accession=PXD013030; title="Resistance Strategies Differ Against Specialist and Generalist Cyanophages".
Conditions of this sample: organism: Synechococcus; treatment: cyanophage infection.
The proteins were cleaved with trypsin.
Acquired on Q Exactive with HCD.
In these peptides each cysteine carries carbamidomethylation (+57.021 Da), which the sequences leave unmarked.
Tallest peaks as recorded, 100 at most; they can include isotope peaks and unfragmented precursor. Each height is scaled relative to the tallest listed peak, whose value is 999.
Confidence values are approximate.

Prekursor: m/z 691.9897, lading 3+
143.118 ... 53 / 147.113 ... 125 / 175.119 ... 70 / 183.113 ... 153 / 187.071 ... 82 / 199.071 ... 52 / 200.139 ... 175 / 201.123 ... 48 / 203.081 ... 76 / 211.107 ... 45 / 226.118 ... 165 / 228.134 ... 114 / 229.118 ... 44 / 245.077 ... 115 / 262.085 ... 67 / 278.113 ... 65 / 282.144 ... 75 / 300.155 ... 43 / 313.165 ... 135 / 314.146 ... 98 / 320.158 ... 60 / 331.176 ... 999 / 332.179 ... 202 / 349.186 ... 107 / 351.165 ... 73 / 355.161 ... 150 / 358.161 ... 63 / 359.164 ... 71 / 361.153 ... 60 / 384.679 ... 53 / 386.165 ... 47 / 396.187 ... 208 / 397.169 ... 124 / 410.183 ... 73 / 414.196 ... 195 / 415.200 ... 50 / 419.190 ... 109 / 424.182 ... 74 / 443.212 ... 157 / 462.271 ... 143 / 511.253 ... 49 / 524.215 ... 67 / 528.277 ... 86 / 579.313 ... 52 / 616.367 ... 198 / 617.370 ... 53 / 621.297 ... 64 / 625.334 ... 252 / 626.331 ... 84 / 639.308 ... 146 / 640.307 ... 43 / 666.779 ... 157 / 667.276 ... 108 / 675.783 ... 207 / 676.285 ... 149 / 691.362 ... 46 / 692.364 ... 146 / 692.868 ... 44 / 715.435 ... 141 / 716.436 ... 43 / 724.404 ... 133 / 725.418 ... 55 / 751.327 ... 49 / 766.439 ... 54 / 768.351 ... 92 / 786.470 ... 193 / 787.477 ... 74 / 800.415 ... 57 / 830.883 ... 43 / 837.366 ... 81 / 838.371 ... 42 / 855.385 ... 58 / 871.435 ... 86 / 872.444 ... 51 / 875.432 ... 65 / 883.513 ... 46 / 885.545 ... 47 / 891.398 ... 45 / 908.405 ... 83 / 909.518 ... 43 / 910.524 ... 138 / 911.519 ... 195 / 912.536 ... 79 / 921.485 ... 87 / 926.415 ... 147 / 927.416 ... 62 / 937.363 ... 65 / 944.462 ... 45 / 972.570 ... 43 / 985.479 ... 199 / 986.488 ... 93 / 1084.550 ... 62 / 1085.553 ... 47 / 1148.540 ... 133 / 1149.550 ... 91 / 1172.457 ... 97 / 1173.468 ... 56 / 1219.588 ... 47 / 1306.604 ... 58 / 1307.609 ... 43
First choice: QVADPQESAYNM[Oxidation]VYLW[Oxidation]K 0.90
Mods: oxidation on M12 and oxidation on W16
Molecular formula: C93H136N22O30S
Error: -2.0 ppm
Bond coverage: 14 of 16
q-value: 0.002
Residues whose order the peaks leave open: Q1-V2, A3-D4
Fragment ions:
y1+: 147.113
a2+: 200.139
b2-NH3+: 211.107
b2+: 228.134
b3-NH3+: 282.144
y2-H2O+: 331.176
y2-H2O+ M+1: 332.179
y2+: 349.186
int(PQE): 355.161
int(NM[Oxidation]V): 361.153
b4-H2O+: 396.187
b4-NH3+: 397.169
b4+: 414.196
b4+ M+1: 415.200
y3+: 462.271
b5+: 511.253
int(YNM[Oxidation]V): 524.215
b6-H2O+: 621.297
y4+: 625.334
b6+: 639.308
b6+ M+1: 640.307
y5+: 724.404
b7-NH3+: 751.327
b7+: 768.351
y13++: 830.883
b8-H2O+: 837.366
b8-H2O+ M+1: 838.371
b8+: 855.385
y6+: 871.435
y6+ M+1: 872.444
b9-H2O+: 908.405
y7-CH4SO+: 921.485
b9+: 926.415
b9+ M+1: 927.416
y7+: 985.479
y7+ M+1: 986.488
y8-CH4SO+: 1084.550
y8-CH4SO+ M+1: 1085.553
y8+: 1148.540
y8+ M+1: 1149.550
y9+: 1219.588
y10+: 1306.604
y10+ M+1: 1307.609